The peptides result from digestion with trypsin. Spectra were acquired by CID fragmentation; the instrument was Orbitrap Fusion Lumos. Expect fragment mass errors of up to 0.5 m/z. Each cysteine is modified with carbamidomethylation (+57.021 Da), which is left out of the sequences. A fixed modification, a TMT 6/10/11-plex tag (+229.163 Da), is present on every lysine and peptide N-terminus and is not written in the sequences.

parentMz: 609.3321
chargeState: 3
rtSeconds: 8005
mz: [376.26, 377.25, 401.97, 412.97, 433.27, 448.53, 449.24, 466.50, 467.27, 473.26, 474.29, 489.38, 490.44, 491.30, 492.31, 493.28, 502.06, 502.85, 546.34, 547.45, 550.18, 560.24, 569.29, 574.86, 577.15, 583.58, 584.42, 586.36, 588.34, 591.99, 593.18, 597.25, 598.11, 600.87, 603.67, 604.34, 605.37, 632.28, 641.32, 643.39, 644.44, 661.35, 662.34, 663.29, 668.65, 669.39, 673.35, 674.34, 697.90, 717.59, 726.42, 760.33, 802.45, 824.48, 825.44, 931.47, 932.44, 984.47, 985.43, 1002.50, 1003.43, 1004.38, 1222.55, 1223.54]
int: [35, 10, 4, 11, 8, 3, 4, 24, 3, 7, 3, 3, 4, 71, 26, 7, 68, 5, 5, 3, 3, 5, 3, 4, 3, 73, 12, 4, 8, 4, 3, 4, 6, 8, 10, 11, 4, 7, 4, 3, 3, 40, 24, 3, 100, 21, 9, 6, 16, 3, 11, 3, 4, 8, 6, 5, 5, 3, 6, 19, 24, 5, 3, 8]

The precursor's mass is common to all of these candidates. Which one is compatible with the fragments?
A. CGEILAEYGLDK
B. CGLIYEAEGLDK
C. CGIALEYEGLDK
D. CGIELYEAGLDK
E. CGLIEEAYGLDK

It's E: CGLIEEAYGLDK. Totals of matched b and y ions: 10 for A, 8 for B, 7 for C, 8 for D and 14 for E.

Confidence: confident, 99%
Peak identities:
mz,ion
376.26,y1+ +K
491.30,y2+ +D
604.34,y3+ +L
661.35,y4+ +G
824.48,y5+ +Y
412.97,y5++
560.24,b3+ +CGL
673.35,b4+ +I
802.45,b5+ +E
931.47,b6+ +E
466.50,b6++
1002.50,b7+ +A
502.06,b7++
583.58,b8++ +Y
1222.55,b9+ +G
668.65,b10++ +L
473.26,y2-H2O+
586.36,y3-H2O+
643.39,y4-H2O+
984.47,b7-H2O+
603.67,parent-H2O+++
377.25,y1+ iso1
492.31,y2+ iso1
605.37,y3+ iso1